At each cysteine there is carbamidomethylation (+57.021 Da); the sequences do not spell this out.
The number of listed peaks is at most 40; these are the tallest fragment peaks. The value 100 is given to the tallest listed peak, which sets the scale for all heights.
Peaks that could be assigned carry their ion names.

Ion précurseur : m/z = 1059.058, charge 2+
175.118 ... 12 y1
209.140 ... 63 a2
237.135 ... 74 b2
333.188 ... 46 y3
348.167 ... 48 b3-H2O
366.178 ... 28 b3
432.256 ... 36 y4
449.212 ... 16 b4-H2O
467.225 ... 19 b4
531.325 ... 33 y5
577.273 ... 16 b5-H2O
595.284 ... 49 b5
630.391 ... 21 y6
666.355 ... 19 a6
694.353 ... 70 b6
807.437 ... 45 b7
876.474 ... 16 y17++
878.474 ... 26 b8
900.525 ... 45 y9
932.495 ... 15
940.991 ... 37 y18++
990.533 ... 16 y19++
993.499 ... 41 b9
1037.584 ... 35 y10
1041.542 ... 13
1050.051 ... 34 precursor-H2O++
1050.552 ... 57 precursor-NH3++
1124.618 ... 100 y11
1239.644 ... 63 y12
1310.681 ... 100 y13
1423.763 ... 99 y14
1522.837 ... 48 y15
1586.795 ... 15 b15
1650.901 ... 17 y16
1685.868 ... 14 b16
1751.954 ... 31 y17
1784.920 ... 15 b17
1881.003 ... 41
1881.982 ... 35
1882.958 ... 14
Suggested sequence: HVETQVLADSHGNVVVVGTR (prob. 0.99)
Calculated monoisotopic mass: 2116.1025 Da
Share of listed intensity explained: 92%
Bonds covered: 16 of 19
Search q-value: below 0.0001
Source protein: biotin carboxylase (accC, Q0RRE8)
Location: 207-226
Precursor neutral mass: 2116.101 Da

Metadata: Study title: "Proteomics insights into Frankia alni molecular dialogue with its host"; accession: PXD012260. The sample comes from Frankia alni ACN14a. Sample conditions: strain: ACN14a. Proteolysis was carried out with trypsin. The experiment used Q Exactive as its mass spectrometer.